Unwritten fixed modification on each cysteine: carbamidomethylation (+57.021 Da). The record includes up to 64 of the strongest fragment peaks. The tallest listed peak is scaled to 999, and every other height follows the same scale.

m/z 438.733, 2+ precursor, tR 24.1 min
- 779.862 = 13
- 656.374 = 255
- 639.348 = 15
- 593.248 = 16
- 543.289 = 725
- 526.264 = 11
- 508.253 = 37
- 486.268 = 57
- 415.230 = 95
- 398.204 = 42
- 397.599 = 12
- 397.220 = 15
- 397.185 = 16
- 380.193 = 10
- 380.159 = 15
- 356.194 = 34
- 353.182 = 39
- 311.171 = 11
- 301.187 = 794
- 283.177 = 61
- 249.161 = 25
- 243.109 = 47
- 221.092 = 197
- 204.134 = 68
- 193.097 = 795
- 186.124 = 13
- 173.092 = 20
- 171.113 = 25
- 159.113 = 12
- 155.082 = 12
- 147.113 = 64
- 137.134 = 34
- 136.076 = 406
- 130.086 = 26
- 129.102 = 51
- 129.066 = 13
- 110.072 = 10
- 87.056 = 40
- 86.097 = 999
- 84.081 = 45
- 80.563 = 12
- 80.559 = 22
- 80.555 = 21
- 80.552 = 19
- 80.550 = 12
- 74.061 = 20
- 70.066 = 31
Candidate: GYIGANPGK
Match confidence: 0.99
Competing matches: nothing close
Explained intensity: 93%
From protein: ABC transporter, substrate-binding protein, family 3 (TPHV1_150011, A0A0B7GR98)
Observed mass: 875.451 Da
Stretches of unproven order: G1-Y2
Peaks accounted for: {"70.07": "P immonium", "84.08": "K-NH3 immonium", "86.10": "L/I immonium", "87.06": "N immonium", "129.07": "internal GA", "129.10": "y1-H2O", "130.09": "y1-NH3", "136.08": "Y immonium", "147.11": "y1", "155.08": "internal PG", "171.11": "internal IG", "186.12": "y2-H2O", "193.10": "a2", "204.13": "y2", "221.09": "b2", "243.11": "internal GAN", "283.18": "y3-H2O", "301.19": "y3", "356.19": "internal IGAN", "397.22": "y4-H2O", "398.20": "y4-NH3", "415.23": "y4", "486.27": "y5", "526.26": "y6-NH3", "543.29": "y6", "639.35": "y7-NH3", "656.37": "y7"}

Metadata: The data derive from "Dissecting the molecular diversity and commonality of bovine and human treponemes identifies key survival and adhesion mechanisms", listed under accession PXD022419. Sample details: organism: Treponema phagedenis; material: cell pellet. Digestion protease: trypsin. Mass spectrometer: Q Exactive.